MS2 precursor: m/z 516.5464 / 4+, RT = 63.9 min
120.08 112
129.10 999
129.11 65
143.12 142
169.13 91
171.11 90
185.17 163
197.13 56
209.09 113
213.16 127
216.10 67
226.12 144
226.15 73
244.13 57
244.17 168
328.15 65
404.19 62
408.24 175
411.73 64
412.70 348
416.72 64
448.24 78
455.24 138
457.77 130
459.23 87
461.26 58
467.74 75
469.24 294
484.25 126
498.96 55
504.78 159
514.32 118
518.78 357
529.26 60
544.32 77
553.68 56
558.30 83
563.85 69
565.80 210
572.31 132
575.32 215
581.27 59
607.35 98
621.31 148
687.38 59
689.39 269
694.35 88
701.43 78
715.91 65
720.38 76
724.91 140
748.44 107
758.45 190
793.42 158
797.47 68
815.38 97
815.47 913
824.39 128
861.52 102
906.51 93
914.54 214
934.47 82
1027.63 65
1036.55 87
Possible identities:
1) DKSQIHDIVLVGGSTRIPK 99%
PTMs: none
Elemental formula: C90H155N27O28
Calculated mass: 2062.1535 Da
Precursor error: +1.5 ppm
Cleavages seen: 10 of 18
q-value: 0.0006
Neutral mass: 2062.156 Da
Peptide ends: one end was not made by the enzyme
Stretches of unproven order: D1-K2, S3-I5, H6-D7, S14-I17, P18-K19
Matched peaks:
- 129.10: y1-H2O
- 815.47: y8
- 518.78: b9²⁺
- 412.70: b7²⁺
- 469.24: b8²⁺
- 575.32: b10²⁺
- 914.54: y9
- 758.45: y7
- 408.24: y8²⁺
- 244.17: y2
- 185.17: IV-CO internal
- 226.12: b2-H2O
- 572.31: b5
- 457.77: y9²⁺
- 824.39: b7
- 213.16: IV internal
- 514.32: y10²⁺
- 607.35: y17³⁺
- 1036.55: b9
- 701.43: y6
- 226.15: y2-H2O
- 563.85: y11²⁺
- 797.47: y8-H2O
- 216.10: SQ internal
- 1027.63: y10
- 404.19: b7-NH3²⁺
- 244.13: b2

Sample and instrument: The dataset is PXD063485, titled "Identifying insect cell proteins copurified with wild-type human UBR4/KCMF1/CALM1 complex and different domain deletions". Sample origin: Trichoplusia ni. Conditions of this sample: strain: High Five cells; material: purified recombinant human UBR4/KCMF1/CALM1 complex with copurified insect proteins; extract: HisTrap affinity and size-exclusion purification. Proteins were subjected to digestion with Asp-N. MS/MS on Orbitrap Exploris 480, fragmentation by HCD.